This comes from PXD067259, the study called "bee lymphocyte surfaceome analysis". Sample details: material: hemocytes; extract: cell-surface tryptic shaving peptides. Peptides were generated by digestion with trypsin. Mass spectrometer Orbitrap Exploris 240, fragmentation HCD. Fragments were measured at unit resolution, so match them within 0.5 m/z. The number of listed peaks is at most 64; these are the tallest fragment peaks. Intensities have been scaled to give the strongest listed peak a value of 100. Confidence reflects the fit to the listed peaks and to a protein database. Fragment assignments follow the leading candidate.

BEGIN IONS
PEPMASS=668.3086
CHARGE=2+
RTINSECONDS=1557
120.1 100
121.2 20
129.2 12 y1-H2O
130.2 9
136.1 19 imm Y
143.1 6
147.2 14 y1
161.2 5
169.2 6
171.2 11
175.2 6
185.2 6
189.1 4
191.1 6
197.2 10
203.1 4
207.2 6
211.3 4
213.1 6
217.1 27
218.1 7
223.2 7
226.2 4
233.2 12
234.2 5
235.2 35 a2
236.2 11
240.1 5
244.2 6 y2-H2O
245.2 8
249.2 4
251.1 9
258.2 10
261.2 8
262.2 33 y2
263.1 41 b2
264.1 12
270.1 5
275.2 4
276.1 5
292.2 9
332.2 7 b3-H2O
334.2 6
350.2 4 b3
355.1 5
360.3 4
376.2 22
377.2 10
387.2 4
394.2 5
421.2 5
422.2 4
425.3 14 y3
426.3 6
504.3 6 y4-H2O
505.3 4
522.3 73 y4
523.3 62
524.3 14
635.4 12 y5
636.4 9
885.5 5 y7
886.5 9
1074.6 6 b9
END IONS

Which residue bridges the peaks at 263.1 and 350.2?
The two peaks differ by 87.1; this matches serine (S), residue mass 87.0.

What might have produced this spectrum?
FDSTSYLPYDK, probability 99%

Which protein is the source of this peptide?
Aconitate hydratase, mitochondrial (408446, A0A7M7R2P2), residues 42 to 52.

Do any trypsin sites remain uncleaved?
No, none.

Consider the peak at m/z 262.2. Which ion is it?
m/z 262.2: y2, the last 2 residues (DK), charge 1+.

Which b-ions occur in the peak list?
b2, b3 and b9.